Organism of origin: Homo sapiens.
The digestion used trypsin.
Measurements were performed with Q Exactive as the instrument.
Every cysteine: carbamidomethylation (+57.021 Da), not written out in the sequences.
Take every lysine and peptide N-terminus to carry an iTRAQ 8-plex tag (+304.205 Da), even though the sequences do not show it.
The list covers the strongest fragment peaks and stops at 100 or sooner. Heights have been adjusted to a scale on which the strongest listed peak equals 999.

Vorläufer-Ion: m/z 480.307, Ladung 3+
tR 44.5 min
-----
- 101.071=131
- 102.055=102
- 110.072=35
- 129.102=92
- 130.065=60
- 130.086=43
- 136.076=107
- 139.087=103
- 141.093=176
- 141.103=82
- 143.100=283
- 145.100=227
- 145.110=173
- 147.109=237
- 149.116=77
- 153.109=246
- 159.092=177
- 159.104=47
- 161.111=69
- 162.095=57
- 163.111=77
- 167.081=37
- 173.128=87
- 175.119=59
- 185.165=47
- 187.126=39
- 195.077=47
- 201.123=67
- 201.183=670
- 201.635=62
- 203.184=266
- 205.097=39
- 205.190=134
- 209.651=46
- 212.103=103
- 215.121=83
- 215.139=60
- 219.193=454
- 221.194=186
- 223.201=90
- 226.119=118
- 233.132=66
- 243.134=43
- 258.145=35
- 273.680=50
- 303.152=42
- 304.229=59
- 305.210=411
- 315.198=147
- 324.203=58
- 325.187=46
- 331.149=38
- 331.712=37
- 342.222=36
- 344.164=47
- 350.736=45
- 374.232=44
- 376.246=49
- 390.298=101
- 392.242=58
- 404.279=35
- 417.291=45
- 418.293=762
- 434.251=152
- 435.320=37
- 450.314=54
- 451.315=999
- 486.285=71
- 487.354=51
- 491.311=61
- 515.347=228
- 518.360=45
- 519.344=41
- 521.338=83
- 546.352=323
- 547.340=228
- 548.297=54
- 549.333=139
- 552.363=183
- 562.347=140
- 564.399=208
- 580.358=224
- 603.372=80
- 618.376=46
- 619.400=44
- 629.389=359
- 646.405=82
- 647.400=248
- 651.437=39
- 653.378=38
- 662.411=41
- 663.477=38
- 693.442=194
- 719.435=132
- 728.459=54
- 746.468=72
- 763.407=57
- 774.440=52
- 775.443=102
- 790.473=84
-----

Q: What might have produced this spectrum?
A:
  LQTVLEK	firm

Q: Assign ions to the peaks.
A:
* 451.315 = y1+
* 418.293 = b1+
* 305.210 = tag ion
* 629.389 = b3-H2O+
* 546.352 = b2+
* 647.400 = b3+
* 580.358 = y2+
* 693.442 = y3+
* 562.347 = y2-H2O+
* 101.071 = Imm-Q
* 102.055 = Imm-E
* 390.298 = a1+
* 746.468 = b4+
* 728.459 = b4-H2O+
* 518.360 = a2+
* 619.400 = a3+

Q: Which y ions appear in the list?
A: y1, y2 and y3.

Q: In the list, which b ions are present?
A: b1, b2, b3 and b4.

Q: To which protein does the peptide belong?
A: Alpha-parvin (PARVA, Q9NVD7), residues 157 to 163.

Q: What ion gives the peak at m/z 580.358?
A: m/z 580.358 is due to y2+, that is, the last 2 residues (EK), charge 1+.